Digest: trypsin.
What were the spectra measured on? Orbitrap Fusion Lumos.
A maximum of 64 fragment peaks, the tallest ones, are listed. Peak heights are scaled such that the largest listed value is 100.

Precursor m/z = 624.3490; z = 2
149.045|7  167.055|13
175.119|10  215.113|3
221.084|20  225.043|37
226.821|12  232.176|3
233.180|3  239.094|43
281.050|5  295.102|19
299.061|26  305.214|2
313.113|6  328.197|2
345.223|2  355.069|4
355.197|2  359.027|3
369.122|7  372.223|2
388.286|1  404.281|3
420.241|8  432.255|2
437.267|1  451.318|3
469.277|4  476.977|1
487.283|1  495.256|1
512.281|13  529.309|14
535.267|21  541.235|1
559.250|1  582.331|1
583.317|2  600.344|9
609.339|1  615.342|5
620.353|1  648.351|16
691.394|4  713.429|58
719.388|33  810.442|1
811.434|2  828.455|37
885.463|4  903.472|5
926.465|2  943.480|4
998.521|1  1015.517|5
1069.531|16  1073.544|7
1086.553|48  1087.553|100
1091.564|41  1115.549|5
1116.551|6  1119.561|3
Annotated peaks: y1 +R 175.119 | y3 +LG 345.223 | y4 +S 432.255 | y5 +P 529.309 | y6 +A 600.344 | y7 +L 713.429 | y8 +D 828.455 | b1 +(+304.21)-D 420.241 | b2 +D 535.267 | b3 +L 648.351 | b4 +A 719.388 | b6 +PS 903.472 | y2-NH3 215.113 | y3-NH3 328.197 | y5-NH3 512.281 | y6-H2O 582.331 | y6-NH3 583.317 | y8-H2O 810.442 | y8-NH3 811.434 | b6-H2O 885.463 | a3 620.353 | a4 691.394 | p-H2O 2+ 615.342 | internal PSLG 355.197 | whole tag 305.214
Peptide call: (+304.21)-DDLAPSLGR - very strong
Calculated monoisotopic mass: 1246.6842 Da | Error: -0.6 ppm | Stretches of unproven order: L7-G8